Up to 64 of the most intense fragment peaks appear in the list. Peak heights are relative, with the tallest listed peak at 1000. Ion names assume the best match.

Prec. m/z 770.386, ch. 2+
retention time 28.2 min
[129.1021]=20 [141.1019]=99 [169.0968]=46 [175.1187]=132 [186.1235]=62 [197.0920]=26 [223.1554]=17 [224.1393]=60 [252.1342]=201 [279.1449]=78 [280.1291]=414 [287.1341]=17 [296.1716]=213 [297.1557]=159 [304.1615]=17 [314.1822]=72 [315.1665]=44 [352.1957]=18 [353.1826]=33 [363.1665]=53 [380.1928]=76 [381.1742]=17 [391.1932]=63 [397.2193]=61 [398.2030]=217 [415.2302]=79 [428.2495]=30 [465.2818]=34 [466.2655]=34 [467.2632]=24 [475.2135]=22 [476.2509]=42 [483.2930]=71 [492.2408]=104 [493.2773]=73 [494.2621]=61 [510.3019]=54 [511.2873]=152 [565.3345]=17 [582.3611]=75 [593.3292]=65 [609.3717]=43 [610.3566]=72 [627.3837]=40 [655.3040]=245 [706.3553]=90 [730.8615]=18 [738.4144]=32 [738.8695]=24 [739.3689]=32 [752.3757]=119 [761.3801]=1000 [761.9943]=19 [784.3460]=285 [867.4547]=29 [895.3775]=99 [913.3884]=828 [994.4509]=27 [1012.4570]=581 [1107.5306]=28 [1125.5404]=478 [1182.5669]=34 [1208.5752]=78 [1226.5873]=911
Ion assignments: 175.12: y1, 287.13: y2-NH3, 296.17: b2-H2O, 297.16: b2-NH3, 304.16: y2, 314.18: b2, 391.19: y3, 397.22: b3-H2O, 398.20: b3-NH3, 415.23: b3, 475.21: y4-NH3, 492.24: y4, 510.30: b4-H2O, 511.29: b4-NH3, 609.37: b5-H2O, 610.36: b5-NH3, 627.38: b5, 655.30: y5, 706.36: y11²⁺, 738.41: b6-H2O, 761.38: precursor-H2O²⁺, 784.35: y6, 867.45: b7-H2O, 895.38: y7-H2O, 913.39: y7, 994.45: y8-H2O, 1012.46: y8, 1107.53: y9-H2O, 1125.54: y9, 1208.58: y10-H2O, 1226.59: y10
Candidate: QK[Carbamidomethyl]TLVEEYTSER
Assignment confidence: favoured, 75%

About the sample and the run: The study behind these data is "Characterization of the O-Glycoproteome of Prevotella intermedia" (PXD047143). Sample source (organism): Prevotella intermedia ATCC 25611 = DSM 20706. The sample: strain: ATCC 25611. Protein cleavage by trypsin. The instrument used was Orbitrap Fusion Lumos.